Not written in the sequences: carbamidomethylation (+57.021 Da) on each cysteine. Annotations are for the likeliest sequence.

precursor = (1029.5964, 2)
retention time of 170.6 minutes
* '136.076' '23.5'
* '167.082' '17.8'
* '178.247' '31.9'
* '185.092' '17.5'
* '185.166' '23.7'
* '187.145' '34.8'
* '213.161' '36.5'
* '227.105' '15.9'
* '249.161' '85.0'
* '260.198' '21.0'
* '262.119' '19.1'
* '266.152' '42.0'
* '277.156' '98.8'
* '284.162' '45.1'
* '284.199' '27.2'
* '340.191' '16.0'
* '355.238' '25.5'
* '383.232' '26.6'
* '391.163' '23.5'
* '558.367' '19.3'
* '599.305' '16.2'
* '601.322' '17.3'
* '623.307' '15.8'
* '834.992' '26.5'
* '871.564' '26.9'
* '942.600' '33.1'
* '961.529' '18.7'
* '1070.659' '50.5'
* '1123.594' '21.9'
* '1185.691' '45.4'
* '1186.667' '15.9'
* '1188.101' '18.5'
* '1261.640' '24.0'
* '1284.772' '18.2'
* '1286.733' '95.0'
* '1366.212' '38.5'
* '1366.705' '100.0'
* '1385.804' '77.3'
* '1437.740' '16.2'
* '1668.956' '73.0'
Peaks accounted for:
Imm-Y	136.076
int. PS-H2O	167.082
int. PS	185.092
a2	249.161
y2	260.198
int. PSV-H2O	266.152
b2	277.156
int. PSV	284.162
int. PSVV	383.232
y5	558.367
int. PSVVTD	599.305
y17^2	834.992
y8	871.564
y9	942.600
y11	1070.659
y12	1185.691
y13	1286.733
y14	1385.804
y17	1668.956
Likeliest peptide: IYIPSVVTDGAASLINAIIK (confidence 99%)
Modified residues: none
Calculated mass: 2057.1772 Da
Precursor mass error: +0.5 ppm
Cleavages seen: 10 of 19
Protein match: Aurora kinase (air-1, G5EDL3)
Protein positions: 259-278
Protein's organism: Caenorhabditis elegans

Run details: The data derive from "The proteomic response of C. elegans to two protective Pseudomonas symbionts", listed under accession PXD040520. In terms of species, the sample is from Caenorhabditis elegans. Recorded for this sample: material: whole body; genotype: wild type; treatment: Pseudomonas lurida MYb11; time: 12 h post L4 (young adult); medium: peptone-free medium plates. For digestion, trypsin was used. Spectra from Orbitrap Fusion Lumos, fragmentation method HCD.